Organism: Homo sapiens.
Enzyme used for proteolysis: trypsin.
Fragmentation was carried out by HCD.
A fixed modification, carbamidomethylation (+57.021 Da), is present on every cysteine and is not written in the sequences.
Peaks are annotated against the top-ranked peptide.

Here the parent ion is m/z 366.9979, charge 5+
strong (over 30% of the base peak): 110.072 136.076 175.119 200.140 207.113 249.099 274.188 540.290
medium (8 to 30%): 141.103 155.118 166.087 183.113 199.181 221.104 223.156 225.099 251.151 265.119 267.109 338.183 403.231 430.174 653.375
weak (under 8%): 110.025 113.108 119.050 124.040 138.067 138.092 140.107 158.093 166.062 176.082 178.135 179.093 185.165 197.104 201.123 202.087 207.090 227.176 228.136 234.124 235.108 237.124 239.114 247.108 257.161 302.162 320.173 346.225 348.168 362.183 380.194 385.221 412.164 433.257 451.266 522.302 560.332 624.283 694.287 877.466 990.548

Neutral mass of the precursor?
Taking the proton mass 1.00728 off the m/z and then multiplying by 5 gives 1829.953 Da.

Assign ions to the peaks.
immonium H = 110.072; immonium Y = 136.076; y2 = 274.188; y4 = 540.290; a2 = 200.140; y1 = 175.119; internal EH-H2O = 249.099; internal AY-CO = 207.113; internal LS-H2O = 183.113; internal HI = 251.151; y3 = 403.231; internal HI-CO = 223.156; y5 = 653.375; internal EH = 267.109; internal SH = 225.099; internal LSH = 338.183; internal IL-CO = 199.181; internal YEH = 430.174; internal EHI-H2O = 362.183; internal EHI = 380.194; y7 = 877.466; internal LSH-H2O = 320.173; internal HILS = 451.266; internal SH-CO = 197.104; y1-NH3 = 158.093; y8 = 990.548; internal AY = 235.108; y3-H2O = 385.221; internal YEH-H2O = 412.164; internal IL = 227.176; internal SH-H2O = 207.090; b2 = 228.136; internal EH-CO = 239.114; y2-NH3 = 257.161; internal LS = 201.123

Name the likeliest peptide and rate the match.
1. NIAYEHILSHLHEVR: 0.99

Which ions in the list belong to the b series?
b2.

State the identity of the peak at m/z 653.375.
The identity of the m/z 653.375 peak is y5: the last 5 residues (LHEVR), charge 1+.

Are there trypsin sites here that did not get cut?
Zero.